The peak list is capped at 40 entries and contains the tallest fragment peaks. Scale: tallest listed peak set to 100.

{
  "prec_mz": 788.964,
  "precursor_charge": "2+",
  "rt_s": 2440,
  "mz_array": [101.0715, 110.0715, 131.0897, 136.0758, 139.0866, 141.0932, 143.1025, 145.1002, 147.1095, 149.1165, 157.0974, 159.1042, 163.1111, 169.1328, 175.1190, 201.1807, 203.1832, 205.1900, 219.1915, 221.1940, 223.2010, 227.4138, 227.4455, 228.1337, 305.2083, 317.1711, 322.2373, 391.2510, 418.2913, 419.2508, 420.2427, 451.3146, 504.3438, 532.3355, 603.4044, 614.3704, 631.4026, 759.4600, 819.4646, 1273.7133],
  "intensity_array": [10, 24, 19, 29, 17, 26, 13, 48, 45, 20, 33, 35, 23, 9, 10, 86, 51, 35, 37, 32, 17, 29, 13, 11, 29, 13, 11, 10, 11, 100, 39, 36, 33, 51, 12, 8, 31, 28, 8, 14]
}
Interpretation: (itraq8)-NLVQFGYK(itraq8)
Certainty: confident, 98%
PTMs: an iTRAQ 8-plex tag on the N-terminus and an iTRAQ 8-plex tag on K8 | Matched intensity: 33% | Bonds covered: 6 of 7 | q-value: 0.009 | Neutral mass: 1575.913 Da
Assigned peaks:
ion	m/z
immonium Q	101.07
immonium Y	136.08
whole tag	305.21
b(1)	419.25
y(1)	451.31
a(2)	504.34
b(2)	532.34
a(3)	603.40
y(2)	614.37
b(3)	631.40
b(4)	759.46

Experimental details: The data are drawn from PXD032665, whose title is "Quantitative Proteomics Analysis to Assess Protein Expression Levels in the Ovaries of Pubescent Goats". Taxonomy: Capra hircus. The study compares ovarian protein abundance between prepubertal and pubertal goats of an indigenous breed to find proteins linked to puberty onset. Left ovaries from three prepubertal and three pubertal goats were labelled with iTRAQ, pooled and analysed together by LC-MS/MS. Sample details: strain: Anhui white goat; material: ovary; itraq mix: prepubertal and pubertal ovaries. Proteolytic enzyme: trypsin. The spectra were recorded on Q Exactive HF.